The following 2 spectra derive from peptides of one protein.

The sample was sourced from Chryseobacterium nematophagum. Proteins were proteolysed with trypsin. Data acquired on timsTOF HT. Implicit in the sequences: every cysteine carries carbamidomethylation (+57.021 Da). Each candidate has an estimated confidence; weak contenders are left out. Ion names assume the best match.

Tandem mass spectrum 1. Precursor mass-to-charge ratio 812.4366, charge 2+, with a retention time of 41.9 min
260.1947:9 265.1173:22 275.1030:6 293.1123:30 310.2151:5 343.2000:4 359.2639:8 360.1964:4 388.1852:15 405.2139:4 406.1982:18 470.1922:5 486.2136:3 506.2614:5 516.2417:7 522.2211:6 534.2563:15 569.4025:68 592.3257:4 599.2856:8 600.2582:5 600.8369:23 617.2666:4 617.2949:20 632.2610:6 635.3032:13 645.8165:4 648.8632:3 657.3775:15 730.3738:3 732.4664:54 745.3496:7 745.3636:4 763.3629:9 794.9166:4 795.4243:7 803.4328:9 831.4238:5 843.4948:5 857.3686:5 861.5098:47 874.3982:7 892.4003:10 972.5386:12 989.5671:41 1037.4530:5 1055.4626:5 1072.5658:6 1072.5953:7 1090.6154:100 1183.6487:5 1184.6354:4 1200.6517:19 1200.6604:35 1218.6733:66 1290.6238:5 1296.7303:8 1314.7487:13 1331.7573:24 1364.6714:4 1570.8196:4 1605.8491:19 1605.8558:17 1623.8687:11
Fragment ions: 260.1947: y2, 359.2639: y3, 569.4025: y5, 732.4664: y6, 861.5098: y7, 989.5671: y8, 1090.6154: y9, 1218.6733: y10, 1331.7573: y11, 293.1123: b2, 406.1982: b3, 534.2563: b4, 635.3032: b5, 763.3629: b6, 892.4003: b7, 1055.4626: b8, 1364.6714: b11, 843.4948: y7-18, 972.5386: y8-17, 1072.5953: y9-18, 1200.6604: y10-18, 600.8369: y10-18^2, 657.3775: y11-18^2, 275.1030: b2-18, 388.1852: b3-18, 516.2417: b4-18, 617.2949: b5-18, 745.3496: b6-18, 874.3982: b7-18, 1037.4530: b8-18, 265.1173: a2, 506.2614: a4, 803.4328: precursor-18^2, 1623.8687: precursor, 310.2151: internal-PLV, 343.2000: internal-IQT, 405.2139: internal-YIQ, 522.2211: internal-TQEY
Best match: EYIQTQEYPLVIK, probability 0.99

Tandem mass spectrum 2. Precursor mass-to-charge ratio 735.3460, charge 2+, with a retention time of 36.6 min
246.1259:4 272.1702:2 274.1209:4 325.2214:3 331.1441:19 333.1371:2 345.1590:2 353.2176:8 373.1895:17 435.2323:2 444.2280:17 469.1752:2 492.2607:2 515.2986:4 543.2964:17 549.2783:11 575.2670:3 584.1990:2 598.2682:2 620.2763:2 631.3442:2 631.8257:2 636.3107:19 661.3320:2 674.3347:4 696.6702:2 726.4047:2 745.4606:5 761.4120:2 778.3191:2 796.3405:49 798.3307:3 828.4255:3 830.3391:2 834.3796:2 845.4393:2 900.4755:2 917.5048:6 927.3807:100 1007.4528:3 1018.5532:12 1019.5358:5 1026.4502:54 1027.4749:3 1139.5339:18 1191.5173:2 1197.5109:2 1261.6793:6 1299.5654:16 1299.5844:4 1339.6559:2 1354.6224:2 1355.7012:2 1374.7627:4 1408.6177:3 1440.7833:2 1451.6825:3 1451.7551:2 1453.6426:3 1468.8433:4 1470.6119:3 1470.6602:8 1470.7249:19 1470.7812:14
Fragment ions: 272.1702: y2, 435.2323: y3, 492.2607: y4, 549.2783: y5, 636.3107: y6, 796.3405: y7, 927.3807: y8, 1026.4502: y9, 1139.5339: y10, 1299.5654: y11, 331.1441: b3, 444.2280: b4, 543.2964: b5, 674.3347: b6, 515.2986: a5, 246.1259: internal-CL-28, 274.1209: internal-CL, 373.1895: internal-VCL
Best match: AVCLVMCSGGYPR, probability 0.99

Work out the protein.
Phosphoribosylamine--glycine ligase (purD, A0A3M7LCL0).

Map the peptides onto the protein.
EYIQTQEYPLVIK (129-141), AVCLVMCSGGYPR (324-336).

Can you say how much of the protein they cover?
The protein has 412 residues and they cover 26 of them (6%).